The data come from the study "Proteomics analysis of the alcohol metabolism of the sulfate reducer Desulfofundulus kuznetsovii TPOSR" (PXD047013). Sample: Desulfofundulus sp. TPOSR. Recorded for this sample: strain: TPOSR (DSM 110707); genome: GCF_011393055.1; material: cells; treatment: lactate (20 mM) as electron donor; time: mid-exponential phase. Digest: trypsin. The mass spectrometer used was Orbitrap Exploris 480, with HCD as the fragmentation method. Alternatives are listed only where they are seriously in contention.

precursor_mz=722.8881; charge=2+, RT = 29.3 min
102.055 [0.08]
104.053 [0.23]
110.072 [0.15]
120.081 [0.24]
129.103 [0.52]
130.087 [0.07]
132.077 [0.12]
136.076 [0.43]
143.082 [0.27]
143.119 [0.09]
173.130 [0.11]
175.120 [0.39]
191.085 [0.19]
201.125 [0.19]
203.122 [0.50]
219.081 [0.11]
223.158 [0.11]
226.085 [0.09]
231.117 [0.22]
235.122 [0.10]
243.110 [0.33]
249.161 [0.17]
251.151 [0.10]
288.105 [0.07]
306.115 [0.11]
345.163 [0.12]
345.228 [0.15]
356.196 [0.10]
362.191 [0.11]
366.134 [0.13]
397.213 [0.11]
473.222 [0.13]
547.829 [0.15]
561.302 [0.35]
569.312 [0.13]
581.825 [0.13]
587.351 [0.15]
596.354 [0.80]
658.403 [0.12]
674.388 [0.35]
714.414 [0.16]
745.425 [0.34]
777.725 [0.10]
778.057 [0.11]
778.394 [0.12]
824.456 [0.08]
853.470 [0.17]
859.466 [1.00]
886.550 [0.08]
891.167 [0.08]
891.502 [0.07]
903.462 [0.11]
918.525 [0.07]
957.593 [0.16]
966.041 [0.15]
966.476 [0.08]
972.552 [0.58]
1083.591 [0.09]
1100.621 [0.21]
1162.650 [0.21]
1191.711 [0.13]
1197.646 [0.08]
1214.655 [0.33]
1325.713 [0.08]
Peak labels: 859.466: y8 | 972.552: y9 | 203.122: a2 | 175.120: y1 | 674.388: y6 | 561.302: y5 | 745.425: y7 | 1214.655: y11 | 243.110: internal-NQ | 104.053: imm(M) | 231.117: b2 | 1100.621: y10 | 201.125: internal-LS | 345.228: y3 | 473.222: b4 | 345.163: b3 | 173.130: internal-LS-CO | 356.196: internal-NQL | 1083.591: y10-NH3 | 102.055: imm(E)
Putative peptide: MVNQLNALSEAVR
Confidence: 0.99
Mods: none
Molecular formula: C60H105N19O20S
Calculated mass: 1443.7504 Da
Mass error: +7.8 ppm